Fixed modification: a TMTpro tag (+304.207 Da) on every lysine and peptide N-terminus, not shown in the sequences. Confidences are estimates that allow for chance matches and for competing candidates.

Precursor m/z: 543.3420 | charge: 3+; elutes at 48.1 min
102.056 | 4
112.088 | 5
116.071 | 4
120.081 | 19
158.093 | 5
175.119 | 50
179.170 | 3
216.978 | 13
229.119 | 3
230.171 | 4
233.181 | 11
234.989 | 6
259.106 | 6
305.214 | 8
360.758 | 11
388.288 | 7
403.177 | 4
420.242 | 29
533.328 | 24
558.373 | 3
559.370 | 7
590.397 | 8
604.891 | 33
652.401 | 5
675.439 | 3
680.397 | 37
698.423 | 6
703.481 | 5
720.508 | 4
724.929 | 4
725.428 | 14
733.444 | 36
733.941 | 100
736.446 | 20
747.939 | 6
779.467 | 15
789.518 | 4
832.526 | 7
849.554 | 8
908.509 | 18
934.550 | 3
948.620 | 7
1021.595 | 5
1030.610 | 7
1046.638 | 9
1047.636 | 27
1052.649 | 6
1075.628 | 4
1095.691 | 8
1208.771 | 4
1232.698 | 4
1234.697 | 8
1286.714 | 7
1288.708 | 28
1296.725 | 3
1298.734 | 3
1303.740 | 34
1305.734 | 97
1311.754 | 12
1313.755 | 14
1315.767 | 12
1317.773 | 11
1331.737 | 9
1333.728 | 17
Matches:
  DLFVELKR: firm
Mods: only the fixed ones; Monoisotopic mass: 1626.9954 Da; Precursor error: +5.4 ppm; Intensity explained: 36%; Protein match: Glypican-4 (Gpc4, P51655); Position in protein: 141-148; Protein's organism: Mus musculus
Fragment matches:
102.056 | 4 imm. E
112.088 | 5 imm. R-NH3
116.071 | 4 unknown
120.081 | 19 imm. F
158.093 | 5 y1-NH3
175.119 | 50 y1
179.170 | 3 unknown
216.978 | 13 unknown
229.119 | 3 unknown
230.171 | 4 unknown
233.181 | 11 unknown
234.989 | 6 unknown
259.106 | 6 unknown
305.214 | 8 intact tag
360.758 | 11 y3^2
388.288 | 7 unknown
403.177 | 4 unknown
420.242 | 29 b1
533.328 | 24 b2
558.373 | 3 unknown
559.370 | 7 unknown
590.397 | 8 y2-NH3
604.891 | 33 y7^2
652.401 | 5 a3
675.439 | 3 int. ELK
680.397 | 37 b3
698.423 | 6 unknown
703.481 | 5 y3-NH3
720.508 | 4 y3
724.929 | 4 unknown
725.428 | 14 unknown
733.444 | 36 unknown
733.941 | 100 unknown
736.446 | 20 unknown
747.939 | 6 unknown
779.467 | 15 b4
789.518 | 4 unknown
832.526 | 7 y4-NH3
849.554 | 8 y4
908.509 | 18 b5
934.550 | 3 unknown
948.620 | 7 y5
1021.595 | 5 b6
1030.610 | 7 unknown
1046.638 | 9 unknown
1047.636 | 27 unknown
1052.649 | 6 unknown
1075.628 | 4 unknown
1095.691 | 8 y6
1208.771 | 4 y7
1232.698 | 4 unknown
1234.697 | 8 unknown
1286.714 | 7 unknown
1288.708 | 28 unknown
1296.725 | 3 unknown
1298.734 | 3 unknown
1303.740 | 34 unknown
1305.734 | 97 unknown
1311.754 | 12 unknown
1313.755 | 14 unknown
1315.767 | 12 unknown
1317.773 | 11 unknown
1331.737 | 9 unknown
1333.728 | 17 unknown

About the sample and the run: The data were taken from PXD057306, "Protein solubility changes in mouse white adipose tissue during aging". The sample was taken from Mus musculus. The study examines how protein solubility (the insoluble proteome) changes in mouse white adipose tissue with aging. Soluble and insoluble tissue fractions were labeled with 18-plex TMT, pooled into one mix, and analyzed as a series of basic pH reverse phase fractions. The sample: run type: fraction series; material: white adipose tissue; fraction: basic pH reverse phase fraction 40. Proteins were subjected to digestion with trypsin. Spectra from Q Exactive HF, fragmentation method HCD.